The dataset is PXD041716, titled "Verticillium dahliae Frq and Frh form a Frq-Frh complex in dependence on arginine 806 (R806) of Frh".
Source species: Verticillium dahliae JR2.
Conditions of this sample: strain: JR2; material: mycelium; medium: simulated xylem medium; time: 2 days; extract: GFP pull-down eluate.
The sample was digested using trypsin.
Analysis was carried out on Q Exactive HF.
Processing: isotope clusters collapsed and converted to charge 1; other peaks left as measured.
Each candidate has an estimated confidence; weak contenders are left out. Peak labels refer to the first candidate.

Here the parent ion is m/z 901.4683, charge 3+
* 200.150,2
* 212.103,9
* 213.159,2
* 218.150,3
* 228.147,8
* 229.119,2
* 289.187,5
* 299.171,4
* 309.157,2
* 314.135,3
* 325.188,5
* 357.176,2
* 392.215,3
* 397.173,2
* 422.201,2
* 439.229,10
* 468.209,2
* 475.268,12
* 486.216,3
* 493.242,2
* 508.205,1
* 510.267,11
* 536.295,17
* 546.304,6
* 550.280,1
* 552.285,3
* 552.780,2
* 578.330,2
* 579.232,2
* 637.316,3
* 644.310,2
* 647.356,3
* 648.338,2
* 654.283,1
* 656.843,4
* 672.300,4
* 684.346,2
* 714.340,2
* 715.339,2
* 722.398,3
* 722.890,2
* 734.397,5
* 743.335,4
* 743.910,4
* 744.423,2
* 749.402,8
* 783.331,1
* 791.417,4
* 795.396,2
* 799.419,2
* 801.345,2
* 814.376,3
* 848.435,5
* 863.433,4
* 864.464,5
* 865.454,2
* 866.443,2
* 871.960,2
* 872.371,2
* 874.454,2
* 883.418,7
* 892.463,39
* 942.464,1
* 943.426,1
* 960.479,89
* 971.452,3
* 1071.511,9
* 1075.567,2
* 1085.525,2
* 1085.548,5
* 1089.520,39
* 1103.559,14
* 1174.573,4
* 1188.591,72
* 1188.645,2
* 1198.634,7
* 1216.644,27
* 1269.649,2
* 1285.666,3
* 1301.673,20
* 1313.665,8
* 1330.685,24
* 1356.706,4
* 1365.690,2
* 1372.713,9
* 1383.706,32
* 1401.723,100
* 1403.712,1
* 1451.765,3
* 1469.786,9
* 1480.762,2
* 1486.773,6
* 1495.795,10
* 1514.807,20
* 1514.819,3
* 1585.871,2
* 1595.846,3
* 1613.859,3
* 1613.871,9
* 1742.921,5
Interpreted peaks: 218.150: y2 +AK; 289.187: y3 +A; 475.268: y4 +W; 546.304: y5 +A; 647.356: y6 +T; 863.433: y8 +DT; 960.479: y9 +P; 1089.520: y10 +E; 1188.591: y11 +V; 1301.673: y12 +I; 1372.713: y13 +A; 228.147: b2 +RA; 536.295: b5 +PPN; 734.397: b7 +PT; 791.417: b8 +G; 892.463: b9 +T; 1103.559: b11 +PN; 552.285: b11++; 1216.644: b12 +L; 1330.685: b13 +N; 1401.723: b14 +A; 1514.807: b15 +I; 1613.871: b16 +V; 1742.921: b17 +E; 871.960: b17++; 942.464: y9-H2O; 1071.511: y10-H2O; 848.435: y16-H2O++; 874.454: b9-H2O; 1085.548: b11-H2O; 1198.634: b12-H2O; 1313.665: b13-NH3; 656.843: b13-H2O++; 1383.706: b14-H2O; 749.402: b15-NH3++; 1269.649: b25-H2O++; 200.150: a2; 864.464: a9; 1075.567: a11; 1188.645: a12; 212.103: internal PN; 213.159: internal IV; 229.119: internal VE; 299.171: internal LNA; 309.157: internal PPN; 314.135: internal PDT; 325.188: internal PNL; 357.176: internal PTGT; 439.229: internal PNLN; 486.216: internal PDTTA; 510.267: internal PNLNA; 672.300: internal PDTTAW
Best hit: RAPPNPTGTPNLNAIVEPDTTAWAAK - 99%
Modified residues: none
Error: +0.3 ppm
Explained intensity: 84%
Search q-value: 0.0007
Precursor neutral mass: 2701.383 Da
Stretches of unproven order: R1-A2, P3-N5, P6-T7, P10-N11, D19-T20, A25-K26